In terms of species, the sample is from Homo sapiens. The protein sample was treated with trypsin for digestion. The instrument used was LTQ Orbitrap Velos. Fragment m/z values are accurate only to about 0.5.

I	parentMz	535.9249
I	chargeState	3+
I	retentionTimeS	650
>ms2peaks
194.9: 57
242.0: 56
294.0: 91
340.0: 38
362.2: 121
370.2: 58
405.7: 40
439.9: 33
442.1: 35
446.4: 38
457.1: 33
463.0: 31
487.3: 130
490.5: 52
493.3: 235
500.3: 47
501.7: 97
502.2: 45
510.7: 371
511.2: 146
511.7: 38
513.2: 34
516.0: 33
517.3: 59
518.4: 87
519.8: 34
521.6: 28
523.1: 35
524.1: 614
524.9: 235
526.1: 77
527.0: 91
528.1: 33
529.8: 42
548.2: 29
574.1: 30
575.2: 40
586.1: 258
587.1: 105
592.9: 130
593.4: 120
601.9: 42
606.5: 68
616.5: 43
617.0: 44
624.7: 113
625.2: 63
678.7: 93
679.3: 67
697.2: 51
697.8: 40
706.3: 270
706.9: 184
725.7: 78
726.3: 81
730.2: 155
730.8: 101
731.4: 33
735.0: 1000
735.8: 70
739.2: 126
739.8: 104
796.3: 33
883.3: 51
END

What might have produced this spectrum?
HGYVEHSVRYQCK
P(correct): 99%

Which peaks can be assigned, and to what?
735.0,y12++
524.1,b9-H2O++ or y4-NH3+
510.7,y8++
706.3,y11++
586.1,b5+
730.2,b12++
487.3,b12+++
362.2,b6++
624.7,y10++
587.1,b5+ isotope
678.7,b11++
294.0,b5++
405.7,b7++
457.1,b4+

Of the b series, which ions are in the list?
b4, b5, b6, b7, b11 and b12.

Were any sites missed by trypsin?
Yes; the enzyme missed 1, after R9.

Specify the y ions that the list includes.
y8, y10, y11 and y12.

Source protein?
Haptoglobin (HP, P00738), residues 41 to 53.